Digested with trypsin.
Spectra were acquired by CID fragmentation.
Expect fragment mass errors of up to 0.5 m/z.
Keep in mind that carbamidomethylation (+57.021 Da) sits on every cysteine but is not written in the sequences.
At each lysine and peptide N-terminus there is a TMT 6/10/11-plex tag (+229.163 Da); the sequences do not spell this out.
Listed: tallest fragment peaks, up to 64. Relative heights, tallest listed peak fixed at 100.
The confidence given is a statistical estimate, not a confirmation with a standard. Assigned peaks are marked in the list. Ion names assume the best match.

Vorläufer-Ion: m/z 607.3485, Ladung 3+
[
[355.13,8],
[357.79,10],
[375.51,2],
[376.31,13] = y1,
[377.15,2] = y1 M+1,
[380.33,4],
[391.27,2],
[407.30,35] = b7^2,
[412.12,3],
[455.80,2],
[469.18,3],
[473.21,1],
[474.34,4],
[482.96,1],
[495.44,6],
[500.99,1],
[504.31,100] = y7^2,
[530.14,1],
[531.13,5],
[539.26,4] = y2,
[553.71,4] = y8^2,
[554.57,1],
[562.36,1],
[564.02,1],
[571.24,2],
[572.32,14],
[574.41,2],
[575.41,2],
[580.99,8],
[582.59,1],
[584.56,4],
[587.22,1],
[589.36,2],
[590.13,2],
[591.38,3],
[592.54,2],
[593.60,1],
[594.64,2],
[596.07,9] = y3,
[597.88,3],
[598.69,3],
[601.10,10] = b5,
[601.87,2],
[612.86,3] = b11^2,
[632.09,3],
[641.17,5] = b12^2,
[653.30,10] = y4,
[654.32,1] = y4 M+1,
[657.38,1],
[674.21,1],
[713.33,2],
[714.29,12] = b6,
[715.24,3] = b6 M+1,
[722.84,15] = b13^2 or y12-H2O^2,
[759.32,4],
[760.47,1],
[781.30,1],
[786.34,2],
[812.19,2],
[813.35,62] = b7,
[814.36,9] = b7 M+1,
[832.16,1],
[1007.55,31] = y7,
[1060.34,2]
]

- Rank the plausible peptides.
  GAGSVLVPEQGGYK (0.99)

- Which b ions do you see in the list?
  b5, b6, b7, b11 and b12.

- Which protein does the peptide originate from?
  TNF receptor-associated factor 3 (Traf3, Q60803), residues 26 to 39.

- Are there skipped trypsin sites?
  None present.

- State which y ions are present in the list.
  y1, y2, y3, y4, y7 and y8.